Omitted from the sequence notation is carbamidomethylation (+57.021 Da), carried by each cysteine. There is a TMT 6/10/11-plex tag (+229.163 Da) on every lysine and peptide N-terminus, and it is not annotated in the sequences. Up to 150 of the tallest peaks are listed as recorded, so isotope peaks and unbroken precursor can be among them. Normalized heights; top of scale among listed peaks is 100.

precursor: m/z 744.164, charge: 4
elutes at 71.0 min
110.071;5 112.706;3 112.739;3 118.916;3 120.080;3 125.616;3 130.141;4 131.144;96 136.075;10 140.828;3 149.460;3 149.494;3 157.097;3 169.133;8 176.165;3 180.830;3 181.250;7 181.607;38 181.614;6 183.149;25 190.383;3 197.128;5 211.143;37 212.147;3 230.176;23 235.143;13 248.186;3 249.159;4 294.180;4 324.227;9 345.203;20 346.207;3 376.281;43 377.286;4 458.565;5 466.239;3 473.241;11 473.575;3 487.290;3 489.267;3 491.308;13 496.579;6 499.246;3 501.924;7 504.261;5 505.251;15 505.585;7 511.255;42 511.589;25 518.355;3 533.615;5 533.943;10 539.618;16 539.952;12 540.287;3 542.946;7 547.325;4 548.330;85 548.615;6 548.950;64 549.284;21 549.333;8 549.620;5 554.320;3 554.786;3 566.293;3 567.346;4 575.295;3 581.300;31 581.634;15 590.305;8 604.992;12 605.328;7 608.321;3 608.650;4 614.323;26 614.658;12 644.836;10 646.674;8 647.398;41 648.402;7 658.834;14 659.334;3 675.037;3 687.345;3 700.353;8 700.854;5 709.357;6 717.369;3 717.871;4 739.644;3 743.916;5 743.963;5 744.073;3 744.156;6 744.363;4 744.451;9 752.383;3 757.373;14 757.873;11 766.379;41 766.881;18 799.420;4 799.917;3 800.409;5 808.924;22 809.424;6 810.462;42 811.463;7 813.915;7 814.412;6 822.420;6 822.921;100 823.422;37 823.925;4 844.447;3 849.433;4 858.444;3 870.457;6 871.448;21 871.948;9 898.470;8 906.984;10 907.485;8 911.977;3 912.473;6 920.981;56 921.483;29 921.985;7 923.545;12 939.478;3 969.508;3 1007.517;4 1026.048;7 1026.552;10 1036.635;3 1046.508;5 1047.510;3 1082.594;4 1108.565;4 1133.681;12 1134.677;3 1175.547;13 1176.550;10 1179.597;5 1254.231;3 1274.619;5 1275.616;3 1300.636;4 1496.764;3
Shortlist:
* DPATGQAHTAHTNLPVPLIYVGDK: 0.99
Molecular formula: C128[13C]8H215N33[15N]2O39 | Monoisotopic mass: 2972.6126 Da | Cleavages seen: 19 of 23 | Species: Escherichia coli | Neutral mass: 2972.627 Da
Peak annotations: y1 at 376.281 | y2 at 491.308 | y3 at 548.330 | y4 at 647.398 | y5 at 810.462 | y6 at 923.545 | y7 at 1036.635 | y8 at 1133.681 | y8^2+ at 567.346 | b1 at 345.203 | b6 at 799.420 | b7 at 870.457 | b8 at 1007.517 | b8^2+ at 504.261 | b9 at 1108.565 | b9^2+ at 554.786 | b10 at 1179.597 | b10^2+ at 590.305 | b11^2+ at 658.834 | b12^2+ at 709.357 | b12^3+ at 473.241 | b13^2+ at 766.379 | b13^3+ at 511.255 | b14^2+ at 822.921 | b14^3+ at 548.950 | b15^2+ at 871.448 | b15^3+ at 581.300 | b16^2+ at 920.981 | b16^3+ at 614.323 | b17^2+ at 969.508 | b17^3+ at 646.674 | b18^2+ at 1026.048 | b19^2+ at 1082.594 | b12-H2O^2+ at 700.353 | b13-H2O^2+ at 757.373 | b14-H2O^2+ at 813.915 | b16-H2O^2+ at 911.977 | b16-NH3^2+ at 912.473 | internal-VG at 157.097 | internal-PV-CO at 169.133 | internal-LP-CO at 183.149 | internal-PV at 197.128 | internal-LP at 211.143 | internal-PVP at 294.180 | internal-PLI at 324.227 | internal-PLIY at 487.290 | Imm-H at 110.071 | Imm-Y at 136.075 | reporter ion at 130.141 | reporter ion at 131.144 | internal-LP isotope at 212.147 | b1 isotope at 346.207 | y1 isotope at 377.286 | b12^3+ isotope at 473.575 | b13^3+ isotope at 511.589 | b14^3+ isotope at 549.284 | b14^3+ 2nd isotope at 549.620 | b15^3+ isotope at 581.634 | b16^3+ isotope at 614.658 | y4 isotope at 648.402 | b11^2+ isotope at 659.334 | b12-H2O^2+ isotope at 700.854 | b13-H2O^2+ isotope at 757.873 | b13^2+ isotope at 766.881 | y5 isotope at 811.463 | b14-H2O^2+ isotope at 814.412 | b14^2+ isotope at 823.422 | b14^2+ 2nd isotope at 823.925 | b15^2+ isotope at 871.948 | b16^2+ isotope at 921.483 | b16^2+ 2nd isotope at 921.985 | b18^2+ isotope at 1026.552 | y8 isotope at 1134.677

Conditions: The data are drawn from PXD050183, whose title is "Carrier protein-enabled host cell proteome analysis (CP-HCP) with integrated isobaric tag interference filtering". This sample is of Escherichia coli origin. The study tests how a high-abundance recombinant protein (BSA) interferes with quantification of E. coli host cell proteins in TMT-multiplexed carrier-proteome experiments. It compares MS2 and MS3 (SPS with real-time search) acquisition methods and introduces an interference detection channel to flag co-isolation and co-fragmentation. Digestion enzyme: trypsin. Fragmentation: HCD; instrument: Orbitrap Fusion.